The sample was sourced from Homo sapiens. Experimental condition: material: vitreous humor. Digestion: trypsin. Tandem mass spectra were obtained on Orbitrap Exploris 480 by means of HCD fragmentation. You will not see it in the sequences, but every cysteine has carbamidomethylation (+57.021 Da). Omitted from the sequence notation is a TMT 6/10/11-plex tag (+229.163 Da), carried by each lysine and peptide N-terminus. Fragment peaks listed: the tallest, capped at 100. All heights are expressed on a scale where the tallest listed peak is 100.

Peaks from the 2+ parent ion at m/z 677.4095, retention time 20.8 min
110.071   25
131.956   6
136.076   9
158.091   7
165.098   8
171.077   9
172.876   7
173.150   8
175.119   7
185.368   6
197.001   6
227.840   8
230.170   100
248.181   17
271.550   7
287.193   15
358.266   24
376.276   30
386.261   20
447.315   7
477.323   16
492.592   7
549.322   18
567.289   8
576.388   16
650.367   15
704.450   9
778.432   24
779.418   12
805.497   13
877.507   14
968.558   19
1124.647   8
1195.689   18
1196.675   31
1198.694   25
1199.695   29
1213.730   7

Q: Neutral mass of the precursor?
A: Applying (m/z − 1.00728) × 2 yields 1352.804 Da.

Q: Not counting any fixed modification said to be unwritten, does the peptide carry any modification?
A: Modifications to report: none.

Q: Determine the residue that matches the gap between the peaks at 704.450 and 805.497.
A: The spacing comes out at 101.047. That corresponds to threonine (T), residue mass 101.048.

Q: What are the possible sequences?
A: GVYTQVTK
P(correct): 99%

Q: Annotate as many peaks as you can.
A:
imm. Y	136.08
tag ion	230.17
b_1+	287.19
a_2+	358.27
y_1+	376.28
b_2+	386.26
y_2+	477.32
b_3+	549.32
y_3+	576.39
b_4+	650.37
y_4+	704.45
b_5+	778.43
y_5+	805.50
b_6+	877.51
y_6+	968.56

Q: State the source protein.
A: Factor VII-activating protease (HABP2, Q14520), residues 538 to 545.

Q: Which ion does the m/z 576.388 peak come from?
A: For m/z 576.388, the assignment is y_3+: the last 3 residues (VTK), charge 1+.

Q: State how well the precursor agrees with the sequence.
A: theoretical_mz=677.4107; error=-1.8 ppm.